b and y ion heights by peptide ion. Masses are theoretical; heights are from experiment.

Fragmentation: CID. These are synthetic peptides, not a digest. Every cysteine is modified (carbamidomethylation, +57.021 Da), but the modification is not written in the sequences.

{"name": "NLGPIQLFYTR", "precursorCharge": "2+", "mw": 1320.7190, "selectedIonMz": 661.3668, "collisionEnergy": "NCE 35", "msms": [[228.1343, 19, "b_2"], [276.1666, 7, "y_2"], [285.1557, 10, "b_3"], [350.1949, 1, "y_5++"], [439.2299, 26, "y_3"], [495.2926, 4, "b_5"], [519.2925, 24, "y_8++"], [547.8033, 100, "y_9++"], [586.2984, 28, "y_4"], [604.3453, 24, "y_10++"], [623.3511, 5, "b_6"], [699.3824, 20, "y_5"], [736.4352, 6, "b_7"], [827.4410, 22, "y_6"], [883.5036, 5, "b_8"], [940.5251, 3, "y_7"], [1037.5779, 49, "y_8"], [1046.5669, 2, "b_9"], [1094.5994, 90, "y_9"], [1147.6146, 1, "b_10"]]}

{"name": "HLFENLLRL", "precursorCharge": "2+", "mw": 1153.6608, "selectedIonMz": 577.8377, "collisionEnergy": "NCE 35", "msms": [[251.1503, 48, "b_2"], [288.2030, 3, "y_2"], [314.7107, 1, "y_5++"], [377.6978, 2, "b_6++"], [398.2187, 5, "b_3"], [401.2871, 5, "y_3"], [434.2398, 8, "b_7++"], [509.3082, 2, "y_8++"], [512.2903, 48, "b_8++"], [514.3712, 6, "y_4"], [527.2612, 5, "b_4"], [628.4141, 9, "y_5"], [754.3882, 2, "b_6"], [757.4567, 16, "y_6"], [867.4723, 9, "b_7"], [904.5251, 100, "y_7"], [1017.6091, 19, "y_8"]]}

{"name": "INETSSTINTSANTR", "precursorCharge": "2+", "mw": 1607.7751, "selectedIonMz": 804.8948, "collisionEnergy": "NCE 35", "msms": [[276.1666, 6, "y_2"], [357.1768, 11, "b_3"], [382.1883, 3, "y_7++"], [390.2096, 17, "y_3"], [458.2245, 9, "b_4"], [461.2467, 26, "y_4"], [545.2566, 11, "b_5"], [548.2787, 31, "y_5"], [576.2862, 3, "y_11++"], [626.8101, 11, "y_12++"], [632.2886, 11, "b_6"], [649.3264, 31, "y_6"], [691.3313, 17, "y_13++"], [733.3363, 17, "b_7"], [748.3528, 11, "y_14++"], [763.3693, 100, "y_7"], [846.4203, 17, "b_8"], [876.4534, 31, "y_8"], [960.4633, 9, "b_9"], [977.5010, 37, "y_9"], [1061.5110, 11, "b_10"], [1064.5331, 51, "y_10"], [1148.5430, 11, "b_11"], [1151.5651, 34, "y_11"], [1252.6128, 23, "y_12"], [1333.6230, 6, "b_13"], [1381.6554, 11, "y_13"], [1434.6707, 6, "b_14"]]}

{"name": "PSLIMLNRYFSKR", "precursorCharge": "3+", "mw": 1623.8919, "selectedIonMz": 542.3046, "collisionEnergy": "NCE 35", "msms": [[175.1190, 4, "y_1"], [185.0921, 4, "b_2"], [298.1761, 7, "b_3"], [390.2459, 2, "y_3"], [411.2602, 5, "b_4"], [428.7430, 3, "y_6++"], [463.2680, 4, "b_8++"], [485.7645, 16, "y_7++"], [607.8268, 37, "y_9++"], [655.3848, 6, "b_6"], [664.3688, 38, "y_10++"], [700.3777, 3, "y_5"], [720.9108, 100, "y_11++"], [725.8974, 6, "b_12++"], [764.4269, 98, "y_12++"], [769.4277, 15, "b_7"], [856.4788, 2, "y_6"], [970.5217, 1, "y_7"]]}

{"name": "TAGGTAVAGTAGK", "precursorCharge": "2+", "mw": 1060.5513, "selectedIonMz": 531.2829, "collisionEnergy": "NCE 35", "msms": [[173.0921, 17, "b_2"], [204.1343, 4, "y_2"], [275.1714, 6, "y_3"], [287.1350, 6, "b_4"], [376.2191, 7, "y_4"], [388.1827, 11, "b_5"], [416.7298, 4, "y_10++"], [433.2405, 33, "y_5"], [445.2405, 13, "y_11++"], [459.2198, 9, "b_6"], [480.7591, 15, "y_12++"], [504.2776, 54, "y_6"], [558.2882, 13, "b_7"], [603.3461, 35, "y_7"], [629.3253, 13, "b_8"], [674.3832, 48, "y_8"], [686.3468, 4, "b_9"], [775.4308, 17, "y_9"], [787.3945, 4, "b_10"], [832.4523, 9, "y_10"], [858.4316, 4, "b_11"], [889.4738, 100, "y_11"], [915.4531, 4, "b_12"], [960.5109, 2, "y_12"]]}

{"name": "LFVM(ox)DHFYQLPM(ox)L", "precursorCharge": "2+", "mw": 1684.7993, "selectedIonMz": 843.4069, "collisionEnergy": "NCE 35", "msms": [[279.1373, 2, "y_2"], [376.1901, 53, "y_3"], [489.2741, 10, "y_4"], [599.2735, 2, "b_9++"], [617.3327, 3, "y_5"], [655.8156, 2, "b_10++"], [704.3419, 5, "b_11++"], [713.3307, 1, "y_11++"], [777.8596, 22, "b_12++"], [780.3961, 1, "y_6"], [906.4178, 2, "b_7"], [1069.4812, 9, "b_8"], [1197.5398, 19, "b_9"], [1310.6238, 100, "b_10"]]}

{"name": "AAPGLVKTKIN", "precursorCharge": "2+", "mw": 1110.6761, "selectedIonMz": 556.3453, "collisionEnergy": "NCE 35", "msms": [[410.2398, 5, "b_5"], [475.2875, 2, "y_4"], [485.3082, 100, "y_9++"], [490.3186, 8, "b_10++"], [509.3082, 2, "b_6"], [520.8268, 3, "y_10++"], [603.3824, 4, "y_5"], [702.4509, 6, "y_6"], [866.5458, 2, "b_9"], [872.5564, 1, "y_8"], [969.6091, 2, "y_9"]]}

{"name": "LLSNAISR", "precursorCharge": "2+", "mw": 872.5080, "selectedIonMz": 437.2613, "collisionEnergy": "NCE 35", "msms": [[175.1190, 2, "y_1"], [227.1754, 26, "b_2"], [262.1510, 8, "y_2"], [314.2074, 4, "b_3"], [324.1772, 3, "y_6++"], [375.2350, 12, "y_3"], [380.7192, 5, "y_7++"], [428.2504, 94, "b_4"], [446.2722, 11, "y_4"], [499.2875, 5, "b_5"], [560.3151, 9, "y_5"], [612.3715, 3, "b_6"], [647.3471, 100, "y_6"], [699.4036, 1, "b_7"], [760.4312, 5, "y_7"]]}

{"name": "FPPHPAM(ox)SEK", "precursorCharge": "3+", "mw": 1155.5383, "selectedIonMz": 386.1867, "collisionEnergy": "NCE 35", "msms": [[147.1128, 2, "y_1"], [240.1237, 2, "b_4++"], [245.1284, 12, "b_2"], [324.1686, 2, "b_6++"], [339.6600, 20, "y_6++"], [342.1812, 2, "b_3"], [363.1874, 2, "y_3"], [408.1895, 4, "y_7++"], [456.7158, 100, "y_8++"], [479.2401, 7, "b_4"], [505.7237, 27, "b_9++"], [510.2228, 2, "y_4"], [576.2929, 1, "b_5"], [678.3127, 10, "y_6"]]}

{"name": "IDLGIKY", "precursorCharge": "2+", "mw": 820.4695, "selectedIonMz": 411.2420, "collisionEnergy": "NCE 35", "msms": [[182.0812, 18, "y_1"], [229.1183, 52, "b_2"], [297.1865, 4, "y_5++"], [310.1761, 17, "y_2"], [342.2024, 13, "b_3"], [399.2238, 7, "b_4"], [423.2602, 7, "y_3"], [480.2816, 47, "y_4"], [512.3079, 20, "b_5"], [593.3657, 100, "y_5"], [640.4028, 15, "b_6"], [708.3926, 23, "y_6"]]}

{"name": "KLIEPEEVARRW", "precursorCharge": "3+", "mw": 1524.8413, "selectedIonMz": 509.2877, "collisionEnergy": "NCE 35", "msms": [[205.0972, 1, "y_1"], [242.1863, 2, "b_2"], [242.6601, 1, "b_4++"], [344.2061, 9, "y_5++"], [355.2704, 1, "b_3"], [408.7274, 14, "y_6++"], [484.3130, 3, "b_4"], [521.7751, 28, "y_8++"], [586.2964, 20, "y_9++"], [642.8384, 92, "y_10++"], [699.3804, 100, "y_11++"], [710.4083, 2, "b_6"], [816.4475, 2, "y_6"], [839.4509, 2, "b_7"]]}

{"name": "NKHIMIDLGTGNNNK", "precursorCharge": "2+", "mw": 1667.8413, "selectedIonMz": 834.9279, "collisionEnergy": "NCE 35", "msms": [[243.1452, 4, "b_2"], [375.1987, 2, "y_3"], [380.2041, 1, "b_3"], [426.7234, 4, "b_7++"], [466.7253, 1, "y_9++"], [489.2416, 1, "y_4"], [493.2881, 12, "b_4"], [523.2673, 2, "y_10++"], [546.2631, 6, "y_5"], [588.7875, 2, "y_11++"], [590.8108, 2, "b_11++"], [624.3286, 8, "b_5"], [645.3295, 1, "y_12++"], [647.3107, 7, "y_6"], [647.8323, 2, "b_12++"], [704.3322, 26, "y_7"], [713.8590, 51, "y_13++"], [737.4127, 16, "b_6"], [761.8752, 7, "b_14++"], [777.9065, 8, "y_14++"], [817.4163, 100, "y_8"], [852.4396, 22, "b_7"], [932.4432, 25, "y_9"], [965.5237, 14, "b_8"], [1022.5452, 5, "b_9"], [1045.5272, 20, "y_10"], [1123.5929, 6, "b_10"], [1176.5677, 42, "y_11"], [1180.6143, 2, "b_11"], [1289.6519, 25, "y_12"], [1294.6572, 3, "b_12"], [1408.7002, 3, "b_13"], [1426.7107, 21, "y_13"]]}